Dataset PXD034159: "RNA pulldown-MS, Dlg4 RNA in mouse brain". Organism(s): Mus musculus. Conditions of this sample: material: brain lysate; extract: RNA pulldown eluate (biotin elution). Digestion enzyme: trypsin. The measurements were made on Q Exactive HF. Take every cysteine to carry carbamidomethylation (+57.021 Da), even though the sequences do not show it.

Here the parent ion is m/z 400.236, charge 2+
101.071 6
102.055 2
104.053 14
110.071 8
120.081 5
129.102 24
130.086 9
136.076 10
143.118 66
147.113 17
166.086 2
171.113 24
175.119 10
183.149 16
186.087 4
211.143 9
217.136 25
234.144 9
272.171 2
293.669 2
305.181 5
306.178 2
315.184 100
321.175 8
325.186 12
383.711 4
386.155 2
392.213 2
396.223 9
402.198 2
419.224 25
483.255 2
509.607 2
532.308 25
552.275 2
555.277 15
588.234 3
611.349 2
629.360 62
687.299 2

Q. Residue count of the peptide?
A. Length: 8 residues.

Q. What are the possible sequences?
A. AVPLNASK
Probability: 99%

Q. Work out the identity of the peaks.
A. y1 at 147.113, y2 at 234.144, y3 at 305.181, y4 at 419.224, y5 at 532.308, y6 at 629.360, y6++ at 315.184, b2 at 171.113, y1-H2O at 129.102, y1-NH3 at 130.086, y4-NH3 at 402.198, y6-H2O at 611.349, y6-H2O++ at 306.178, a2 at 143.118, internal PL-CO at 183.149, internal NA at 186.087, internal PL at 211.143, internal PLN at 325.186, internal PLNA at 396.223, internal PLNAS at 483.255